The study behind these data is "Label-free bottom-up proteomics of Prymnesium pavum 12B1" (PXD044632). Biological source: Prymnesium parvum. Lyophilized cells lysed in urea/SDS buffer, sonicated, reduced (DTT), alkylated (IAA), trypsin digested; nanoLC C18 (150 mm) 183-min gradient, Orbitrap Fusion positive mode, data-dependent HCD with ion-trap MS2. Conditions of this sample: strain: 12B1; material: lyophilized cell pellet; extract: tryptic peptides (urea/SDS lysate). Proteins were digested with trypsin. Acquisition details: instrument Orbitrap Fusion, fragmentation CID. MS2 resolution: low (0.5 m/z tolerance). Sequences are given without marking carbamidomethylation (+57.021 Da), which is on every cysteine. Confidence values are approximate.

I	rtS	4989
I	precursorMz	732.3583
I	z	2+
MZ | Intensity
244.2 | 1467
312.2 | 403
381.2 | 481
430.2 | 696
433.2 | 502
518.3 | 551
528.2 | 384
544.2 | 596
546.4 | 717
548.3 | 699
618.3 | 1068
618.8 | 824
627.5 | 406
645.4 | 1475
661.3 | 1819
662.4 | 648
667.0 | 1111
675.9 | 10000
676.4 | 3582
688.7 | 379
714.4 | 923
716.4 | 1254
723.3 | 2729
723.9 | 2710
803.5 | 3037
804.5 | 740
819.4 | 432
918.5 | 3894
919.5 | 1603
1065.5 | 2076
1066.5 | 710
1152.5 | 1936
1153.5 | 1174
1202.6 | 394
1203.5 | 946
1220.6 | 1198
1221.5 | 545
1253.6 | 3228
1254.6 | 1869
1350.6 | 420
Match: IPTSFDSATNWPK
Certainty: 0.99
Competing matches: none close
Theoretical neutral mass: 1462.7092 Da; Error: -4.9 ppm; Intensity explained: 83%; Backbone bonds with an ion: 11 of 12; Protein match: Peptidase C1A papain C-terminal domain-containing protein (AB1Y20_006250, A0AB34J3G5); Neutral mass: 1462.702 Da; Cleavage: one end was not made by the enzyme; Order not fixed by the main ion series: P12-K13
Ion assignments: {"244.2": "y2+ +PK", "430.2": "y3+ +W", "544.2": "y4+ +N", "645.4": "y5+ +T", "716.4": "y6+ +A", "803.5": "y7+ +S", "918.5": "y8+ +D", "1065.5": "y9+ +F", "1152.5": "y10+ +S", "1253.6": "y11+ +T", "1350.6": "y12+ +P", "675.9": "y12++", "312.2": "b3+ +IPT", "546.4": "b5+ +SF", "661.3": "b6+ +D", "819.4": "b8+ +SA", "1220.6": "b11+ +TNW", "618.3": "y11-H2O++", "667.0": "y12-H2O++", "381.2": "b4-H2O+", "528.2": "b5-H2O+", "1202.6": "b11-H2O+", "1203.5": "b11-NH3+", "518.3": "a5+", "723.3": "p-H2O++", "662.4": "b6+ isotope", "804.5": "y7+ isotope", "919.5": "y8+ isotope", "1066.5": "y9+ isotope", "1153.5": "y10+ isotope", "1221.5": "b11+ isotope", "1254.6": "y11+ isotope"}